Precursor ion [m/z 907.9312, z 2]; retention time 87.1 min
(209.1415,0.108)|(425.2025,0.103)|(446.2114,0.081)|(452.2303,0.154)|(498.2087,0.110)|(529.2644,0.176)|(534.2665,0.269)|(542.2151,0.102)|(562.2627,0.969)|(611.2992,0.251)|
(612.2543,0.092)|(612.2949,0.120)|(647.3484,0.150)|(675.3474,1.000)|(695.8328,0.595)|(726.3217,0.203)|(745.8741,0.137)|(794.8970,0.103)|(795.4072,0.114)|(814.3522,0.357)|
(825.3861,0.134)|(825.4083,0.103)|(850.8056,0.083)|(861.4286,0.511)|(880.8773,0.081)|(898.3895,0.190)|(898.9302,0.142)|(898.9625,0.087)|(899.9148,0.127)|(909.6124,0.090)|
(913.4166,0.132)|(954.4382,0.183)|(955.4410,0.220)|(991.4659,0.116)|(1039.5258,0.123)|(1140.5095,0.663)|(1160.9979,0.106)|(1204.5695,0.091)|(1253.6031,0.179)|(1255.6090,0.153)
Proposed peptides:
* [-17.0265]-QDVVHLWEVDIYC[+57.0215]R (confidence 99%)
Formula: C82H119N21O24S; Theoretical neutral mass: 1813.8458 Da; Precursor error: +1.2 ppm; Matched intensity: 67%
Explained peaks: 425.2025 = b4, 498.2087 = y3, 534.2665 = a5, 562.2627 = b5, 611.2992 = y4, 647.3484 = a6, 675.3474 = b6, 695.8328 = y10++, 726.3217 = y5, 794.8970 = y12++, 825.3861 = y6, 861.4286 = b7, 898.9302 = precursor-H2O++, 954.4382 = y7, 955.4410 = y7 isotope, 1140.5095 = y8, 1204.5695 = b10, 1253.6031 = y9

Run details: The origin of the sample is Adineta vaga. Conditions of this sample: material: whole animal soluble protein extract. Enzyme: trypsin. The instrument was timsTOF Pro.